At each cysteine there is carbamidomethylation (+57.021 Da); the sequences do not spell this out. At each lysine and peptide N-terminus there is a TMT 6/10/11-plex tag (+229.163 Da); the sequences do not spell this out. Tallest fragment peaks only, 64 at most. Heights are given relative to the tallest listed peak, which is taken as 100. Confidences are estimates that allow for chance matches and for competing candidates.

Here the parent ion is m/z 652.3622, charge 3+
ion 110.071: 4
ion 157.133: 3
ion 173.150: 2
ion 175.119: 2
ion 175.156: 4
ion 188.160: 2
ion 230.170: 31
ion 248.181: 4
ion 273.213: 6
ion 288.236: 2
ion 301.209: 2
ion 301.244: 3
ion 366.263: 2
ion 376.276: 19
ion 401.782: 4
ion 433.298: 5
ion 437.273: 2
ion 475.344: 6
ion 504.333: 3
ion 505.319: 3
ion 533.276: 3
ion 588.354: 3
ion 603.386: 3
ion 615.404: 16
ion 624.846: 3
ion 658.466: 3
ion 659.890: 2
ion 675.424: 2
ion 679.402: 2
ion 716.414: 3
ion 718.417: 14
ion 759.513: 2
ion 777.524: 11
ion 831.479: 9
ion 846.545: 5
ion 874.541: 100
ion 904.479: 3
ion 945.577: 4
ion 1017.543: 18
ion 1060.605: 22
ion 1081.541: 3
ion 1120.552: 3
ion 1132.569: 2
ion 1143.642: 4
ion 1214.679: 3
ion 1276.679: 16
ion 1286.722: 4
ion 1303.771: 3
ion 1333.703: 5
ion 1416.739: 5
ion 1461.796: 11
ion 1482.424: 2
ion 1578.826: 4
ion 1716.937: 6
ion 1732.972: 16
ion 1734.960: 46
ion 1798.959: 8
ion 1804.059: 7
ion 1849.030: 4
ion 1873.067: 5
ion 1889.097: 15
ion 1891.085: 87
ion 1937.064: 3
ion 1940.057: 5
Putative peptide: AKTN[Deamidated]ADTDGM[Oxidation]VK [high, 99%]
Chemical formula: C74[13C]12H146N17[15N]3O28S
Monoisotopic mass: 1954.0650 Da
Matched intensity: 46%
Cleavages seen: 10 of 11
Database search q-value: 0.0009
Protein match: Dihydrolipoyl dehydrogenase, mitochondrial (DLD, P09622)
Location: 429-440
Protein's organism: Homo sapiens
Neutral mass: 1954.065 Da
Assignments:
230.170  intact tag
273.213  a1
301.209  b1
376.276  y1
475.344  y2
615.404  y4-CH4SO
658.466  b2
679.402  y4
759.513  b3
831.479  y6-CH4SO
846.545  a4
874.541  b4
945.577  b5
1017.543  y8-CH4SO
1060.605  b6
1081.541  y8
1132.569  y9-CH4SO
1143.642  b7-H2O
1276.679  b8
1333.703  b9
1416.739  b10-CH4SO

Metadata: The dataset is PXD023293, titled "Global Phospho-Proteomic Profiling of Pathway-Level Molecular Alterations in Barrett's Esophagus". The origin of the sample is Homo sapiens. Sample conditions: material: esophageal biopsy; multiplexed: Barrett's esophagus, paired adjacent normal and non-Barrett's control biopsies. Protease used: trypsin. Tandem mass spectra were obtained on Q Exactive HF-X. Peaks come from MaxQuant's processed lists, in which most multiply charged fragments are given as 1+.